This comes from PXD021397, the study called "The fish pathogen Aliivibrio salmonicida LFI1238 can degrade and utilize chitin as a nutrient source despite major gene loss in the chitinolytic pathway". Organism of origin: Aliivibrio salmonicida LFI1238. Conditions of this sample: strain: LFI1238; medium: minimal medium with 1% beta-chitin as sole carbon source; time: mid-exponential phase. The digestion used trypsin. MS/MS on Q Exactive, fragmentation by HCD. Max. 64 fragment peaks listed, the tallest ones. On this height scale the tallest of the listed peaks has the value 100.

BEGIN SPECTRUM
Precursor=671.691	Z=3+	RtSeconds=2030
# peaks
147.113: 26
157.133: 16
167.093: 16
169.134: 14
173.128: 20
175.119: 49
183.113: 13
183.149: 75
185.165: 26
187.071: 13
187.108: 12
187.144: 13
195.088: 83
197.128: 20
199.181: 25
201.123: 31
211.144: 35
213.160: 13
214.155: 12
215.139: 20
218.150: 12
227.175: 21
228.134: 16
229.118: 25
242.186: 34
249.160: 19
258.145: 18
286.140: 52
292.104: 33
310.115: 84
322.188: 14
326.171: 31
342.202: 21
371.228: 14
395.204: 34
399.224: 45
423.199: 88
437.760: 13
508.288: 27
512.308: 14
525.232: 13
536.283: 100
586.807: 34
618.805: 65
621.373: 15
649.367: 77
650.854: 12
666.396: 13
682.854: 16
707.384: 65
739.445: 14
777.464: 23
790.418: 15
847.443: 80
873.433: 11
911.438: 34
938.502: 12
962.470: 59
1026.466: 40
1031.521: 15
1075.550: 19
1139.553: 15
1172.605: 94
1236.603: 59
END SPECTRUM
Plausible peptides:
  HGDIILKPLDGM[+15.9949]GGASIFR 0.99
PTMs: oxidation on M12
Theoretical neutral mass: 2012.0513 Da
Explained intensity: 83%
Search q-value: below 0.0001
Species: Aliivibrio salmonicida
Fragment assignments: y1 175.119, y2 322.188, y7 707.384, y9 911.438, y10 1026.466, y11 1139.553, y12 1236.603, y12^2 618.805, y13^2 682.854, y18^2 938.502, b2 195.088, b3 310.115, b4 423.199, b5 536.283, b6 649.367, b7 777.464, b8^2 437.760, y8-CH4SO 790.418, y9-CH4SO 847.443, y10-CH4SO 962.470, y11-CH4SO 1075.550, y12-CH4SO 1172.605, y12-CH4SO^2 586.807, y13-CH4SO^2 650.854, b3-H2O 292.104, a2 167.093, a4 395.204, a5 508.288, a6 621.373, int(SI-CO) 173.128, int(SI-H2O) 183.113, int(PL-CO) 183.149, int(II-CO) 199.181, int(SI) 201.123, int(PL) 211.144, int(II) 227.175, int(DI) 229.118, int(LK) 242.186, int(GDI) 286.140, int(PLD) 326.171, int(DII) 342.202, int(GDII) 399.224